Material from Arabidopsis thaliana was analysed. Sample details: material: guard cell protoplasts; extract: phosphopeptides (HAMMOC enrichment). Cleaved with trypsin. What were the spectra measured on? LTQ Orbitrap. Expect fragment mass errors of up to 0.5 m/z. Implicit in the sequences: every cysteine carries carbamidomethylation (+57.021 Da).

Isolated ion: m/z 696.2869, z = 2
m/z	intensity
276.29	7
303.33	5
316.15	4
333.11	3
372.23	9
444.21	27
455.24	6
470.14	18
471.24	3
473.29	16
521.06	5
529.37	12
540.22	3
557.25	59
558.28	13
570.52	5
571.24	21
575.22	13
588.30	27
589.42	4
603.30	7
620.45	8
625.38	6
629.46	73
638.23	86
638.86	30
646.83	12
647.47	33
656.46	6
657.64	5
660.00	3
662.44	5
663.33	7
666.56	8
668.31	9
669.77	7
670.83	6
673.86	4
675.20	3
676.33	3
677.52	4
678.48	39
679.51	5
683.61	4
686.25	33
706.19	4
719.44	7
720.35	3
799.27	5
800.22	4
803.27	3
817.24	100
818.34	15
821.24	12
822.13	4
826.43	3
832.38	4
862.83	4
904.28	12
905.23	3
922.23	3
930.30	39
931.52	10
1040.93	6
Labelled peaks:
* 470.14 = y3
* 571.24 = y4
* 686.25 = y5
* 817.24 = y6
* 930.30 = y7
* 603.30 = y9++
* 575.22 = b5
* 706.19 = b6
* 821.24 = b7
* 372.23 = y3-H3PO4
* 473.29 = y4-H3PO4
* 588.30 = y5-H3PO4
* 799.27 = y6-H2O
* 832.38 = y7-H3PO4
* 316.15 = b3-H2O
* 444.21 = b4-H2O
* 557.25 = b5-H2O
* 803.27 = b7-H2O
* 904.28 = b8-H2O
* 647.47 = prec-H3PO4++
* 471.24 = y3 13C
* 558.28 = b5-H2O 13C
* 589.42 = y5-H3PO4 13C
* 818.34 = y6 13C
* 822.13 = b7 13C
Potential peptides:
  EGFQIMDTS(+79.97)QR, probability 98%
Modifications: phosphorylation on S9
Formula: C54H87N16O23PS
Monoisotopic mass: 1390.5588 Da
Error: +0.3 ppm
Explained intensity: 53%
Backbone bonds with an ion: 6 of 10
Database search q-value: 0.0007
Observed mass: 1390.559 Da